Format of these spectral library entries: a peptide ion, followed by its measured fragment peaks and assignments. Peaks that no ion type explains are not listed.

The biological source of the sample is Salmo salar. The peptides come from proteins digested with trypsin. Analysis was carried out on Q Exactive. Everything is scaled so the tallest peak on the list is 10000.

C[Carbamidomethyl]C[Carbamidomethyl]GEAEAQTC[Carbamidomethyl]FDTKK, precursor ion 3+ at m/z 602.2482
187.071=2855[internal GE] 200.103=2417[internal AQ] 201.086=3391[internal EA] 230.149=3611[internal TK] 258.107=1819[internal GEA] 321.067=2541[b2] 347.102=2727[internal C[Carbamidomethyl]GE] 376.255=3905[y3] 491.277=2679[y4] 507.132=2727[b4]
578.173=4327[b5] 638.349=10000[y5] 707.212=4229[b6] 798.381=4033[y6] 1010.461=3333[y8-NH3]
Confidence: almost certain